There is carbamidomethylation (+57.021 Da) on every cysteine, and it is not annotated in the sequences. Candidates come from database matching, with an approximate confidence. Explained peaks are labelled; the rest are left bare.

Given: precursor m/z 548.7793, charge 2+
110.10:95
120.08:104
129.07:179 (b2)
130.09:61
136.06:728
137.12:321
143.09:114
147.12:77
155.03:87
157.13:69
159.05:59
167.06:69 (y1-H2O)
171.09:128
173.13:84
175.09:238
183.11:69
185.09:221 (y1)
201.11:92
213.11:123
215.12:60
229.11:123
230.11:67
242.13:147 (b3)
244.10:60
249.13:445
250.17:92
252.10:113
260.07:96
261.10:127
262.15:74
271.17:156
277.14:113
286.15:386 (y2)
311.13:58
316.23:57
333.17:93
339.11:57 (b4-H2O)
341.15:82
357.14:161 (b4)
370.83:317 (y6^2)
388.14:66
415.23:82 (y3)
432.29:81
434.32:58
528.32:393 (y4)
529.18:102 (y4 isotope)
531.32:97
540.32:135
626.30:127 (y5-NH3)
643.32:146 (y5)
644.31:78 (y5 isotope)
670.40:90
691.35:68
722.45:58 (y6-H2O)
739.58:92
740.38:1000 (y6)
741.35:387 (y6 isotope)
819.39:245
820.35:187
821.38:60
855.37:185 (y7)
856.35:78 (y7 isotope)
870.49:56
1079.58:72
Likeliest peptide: AGLDPDLETR(+10.01) (0.99)
Mods: a heavy SILAC label on R10
Formula: C39[13C]6H75N9[15N]4O18
Calculated monoisotopic mass: 1095.5436 Da
Mass error: +0.4 ppm
Order not fixed by the main ion series: A1-G2

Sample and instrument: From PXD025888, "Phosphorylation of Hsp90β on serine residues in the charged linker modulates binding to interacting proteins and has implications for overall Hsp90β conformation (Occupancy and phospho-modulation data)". The origin of the sample is Homo sapiens. The instrument in this experiment was Orbitrap Fusion. MS2 resolution: low (0.5 m/z tolerance).